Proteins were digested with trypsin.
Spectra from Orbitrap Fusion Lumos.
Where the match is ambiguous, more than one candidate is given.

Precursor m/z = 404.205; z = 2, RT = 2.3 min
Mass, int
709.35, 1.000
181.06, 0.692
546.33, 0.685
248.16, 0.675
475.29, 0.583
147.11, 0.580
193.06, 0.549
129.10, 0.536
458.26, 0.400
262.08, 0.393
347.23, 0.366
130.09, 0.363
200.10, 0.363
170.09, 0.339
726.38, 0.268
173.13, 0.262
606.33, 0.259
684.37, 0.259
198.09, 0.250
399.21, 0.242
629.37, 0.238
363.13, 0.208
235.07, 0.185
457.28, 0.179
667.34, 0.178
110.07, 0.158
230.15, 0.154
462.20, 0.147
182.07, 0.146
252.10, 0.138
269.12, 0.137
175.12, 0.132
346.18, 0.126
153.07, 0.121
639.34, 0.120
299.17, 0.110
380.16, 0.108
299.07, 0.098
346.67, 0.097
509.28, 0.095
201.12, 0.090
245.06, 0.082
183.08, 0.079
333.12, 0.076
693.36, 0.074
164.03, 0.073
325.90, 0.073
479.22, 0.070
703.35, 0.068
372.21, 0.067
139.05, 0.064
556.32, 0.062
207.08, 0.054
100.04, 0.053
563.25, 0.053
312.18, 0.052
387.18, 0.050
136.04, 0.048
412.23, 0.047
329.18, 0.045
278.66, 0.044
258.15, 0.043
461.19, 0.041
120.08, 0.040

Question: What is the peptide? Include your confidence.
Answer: NM(+15.99)AQVTK (prob. 0.99)

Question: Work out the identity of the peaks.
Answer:
- 546.33: y5
- 248.16: y2
- 475.29: y4
- 147.11: y1
- 129.10: y1-H2O
- 458.26: y4-NH3
- 262.08: b2
- 347.23: y3
- 130.09: y1-NH3
- 198.09: b2-CH4SO
- 629.37: y6-CH4SO
- 457.28: y4-H2O
- 230.15: y2-H2O
- 269.12: b3-CH4SO
- 299.17: int. AQV
- 245.06: b2-NH3
- 333.12: b3
- 693.36: y6
- 372.21: precursor-CH4SO++
- 329.18: int. QVT
- 461.19: b4

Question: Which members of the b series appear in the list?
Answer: b2, b3 and b4.

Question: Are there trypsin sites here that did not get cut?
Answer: Count: 0.

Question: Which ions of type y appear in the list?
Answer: y1, y2, y3, y4, y5 and y6.